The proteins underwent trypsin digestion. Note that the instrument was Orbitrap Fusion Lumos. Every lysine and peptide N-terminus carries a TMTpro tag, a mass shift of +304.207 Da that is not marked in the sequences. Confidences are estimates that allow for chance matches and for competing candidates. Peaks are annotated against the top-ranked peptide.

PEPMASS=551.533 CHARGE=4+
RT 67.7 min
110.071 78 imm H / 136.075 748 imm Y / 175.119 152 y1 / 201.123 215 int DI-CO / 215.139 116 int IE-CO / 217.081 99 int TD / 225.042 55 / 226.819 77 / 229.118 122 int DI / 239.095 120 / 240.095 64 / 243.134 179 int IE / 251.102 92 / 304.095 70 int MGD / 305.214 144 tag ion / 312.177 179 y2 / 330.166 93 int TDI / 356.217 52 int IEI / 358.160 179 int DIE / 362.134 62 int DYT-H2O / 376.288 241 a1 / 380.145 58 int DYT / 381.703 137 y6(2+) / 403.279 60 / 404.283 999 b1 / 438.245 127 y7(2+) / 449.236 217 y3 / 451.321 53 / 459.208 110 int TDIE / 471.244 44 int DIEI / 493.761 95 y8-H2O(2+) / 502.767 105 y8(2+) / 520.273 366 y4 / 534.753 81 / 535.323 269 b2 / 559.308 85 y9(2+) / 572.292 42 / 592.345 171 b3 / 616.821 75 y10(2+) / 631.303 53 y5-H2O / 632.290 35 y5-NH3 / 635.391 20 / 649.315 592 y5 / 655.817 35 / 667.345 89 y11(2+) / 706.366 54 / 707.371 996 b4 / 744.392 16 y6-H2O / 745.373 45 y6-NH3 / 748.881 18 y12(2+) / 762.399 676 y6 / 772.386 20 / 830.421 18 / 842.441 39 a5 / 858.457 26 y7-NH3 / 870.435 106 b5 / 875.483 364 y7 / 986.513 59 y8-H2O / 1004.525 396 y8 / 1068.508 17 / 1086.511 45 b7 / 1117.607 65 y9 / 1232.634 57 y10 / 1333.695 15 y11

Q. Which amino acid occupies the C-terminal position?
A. Arginine [R].

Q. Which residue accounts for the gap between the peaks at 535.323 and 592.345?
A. Here the gap is 57.022, a match for glycine (G) with its residue mass of 57.021.

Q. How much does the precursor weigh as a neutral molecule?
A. 2202.103 Da, from (m/z − 1.00728) × 4.

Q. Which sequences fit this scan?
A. VMGDYTDIEIIEAHHR - near certain